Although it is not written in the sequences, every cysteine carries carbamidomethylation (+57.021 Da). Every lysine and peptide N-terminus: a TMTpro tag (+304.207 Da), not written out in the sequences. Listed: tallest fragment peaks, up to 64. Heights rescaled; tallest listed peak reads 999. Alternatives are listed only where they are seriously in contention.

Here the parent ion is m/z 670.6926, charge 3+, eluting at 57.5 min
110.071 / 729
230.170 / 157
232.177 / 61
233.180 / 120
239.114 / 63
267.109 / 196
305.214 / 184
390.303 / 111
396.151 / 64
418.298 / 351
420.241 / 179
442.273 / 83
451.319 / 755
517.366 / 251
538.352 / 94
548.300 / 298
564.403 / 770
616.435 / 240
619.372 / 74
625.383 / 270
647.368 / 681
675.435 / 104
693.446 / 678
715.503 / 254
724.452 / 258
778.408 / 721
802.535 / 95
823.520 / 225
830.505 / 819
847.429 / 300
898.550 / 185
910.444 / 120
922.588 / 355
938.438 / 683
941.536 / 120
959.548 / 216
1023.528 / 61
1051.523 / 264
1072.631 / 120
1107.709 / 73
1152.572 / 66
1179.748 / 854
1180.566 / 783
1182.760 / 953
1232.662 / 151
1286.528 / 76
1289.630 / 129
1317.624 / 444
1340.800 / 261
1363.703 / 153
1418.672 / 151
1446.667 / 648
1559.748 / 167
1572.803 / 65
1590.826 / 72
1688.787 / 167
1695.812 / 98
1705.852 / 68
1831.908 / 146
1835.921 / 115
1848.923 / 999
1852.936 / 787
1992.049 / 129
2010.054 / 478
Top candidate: DQVMCIEHEIK, 0.99
PTMs: only the fixed ones
Chemical formula: C74[13C]14H146N18[15N]4O26S2
Monoisotopic mass: 2009.0571 Da
Precursor mass error: -0.6 ppm
Cleavages seen: 10 of 10
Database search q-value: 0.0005
Residues whose order the peaks leave open: none
Peak assignments: H immonium at 110.071; int. EH-CO at 239.114; int. EH at 267.109; intact tag at 305.214; int. EHE at 396.151; b(1) at 420.241; y(1) at 451.319; b(2) at 548.300; y(2) at 564.403; a(3) at 619.372; b(3) at 647.368; y(3)-H2O at 675.435; y(3) at 693.446; b(4) at 778.408; y(4) at 830.505; a(5) at 910.444; b(5) at 938.438; y(5)-H2O at 941.536; y(5) at 959.548; a(6) at 1023.528; b(6) at 1051.523; y(6) at 1072.631; a(7) at 1152.572; b(7) at 1180.566; y(7) at 1232.662; a(8) at 1289.630; b(8) at 1317.624; y(8) at 1363.703; a(9) at 1418.672; b(9) at 1446.667; b(10) at 1559.748; y(10) at 1590.826; parent at 2010.054
Another precursor seems to contribute: IVVVSSK/2 at m/z 670.44, with b(2) at 517.366; y(2) at 538.352; b(3) at 616.435; y(3) at 625.383; b(4) at 715.503; y(4) at 724.452; b(5) at 802.535; y(5) at 823.520; y(6) at 922.588

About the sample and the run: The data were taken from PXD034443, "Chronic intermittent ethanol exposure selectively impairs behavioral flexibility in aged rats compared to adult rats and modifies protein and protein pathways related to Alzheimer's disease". Sample species: Rattus norvegicus. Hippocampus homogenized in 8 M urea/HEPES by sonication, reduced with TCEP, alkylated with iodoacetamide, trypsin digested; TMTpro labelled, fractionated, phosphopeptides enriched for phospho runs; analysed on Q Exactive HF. Sample conditions: material: hippocampus; time: aged (70 weeks old at start); tmt mix: ethanol gavage and water gavage rats; fraction: 19. Protein digestion was performed with trypsin. Acquisition was done on Q Exactive HF.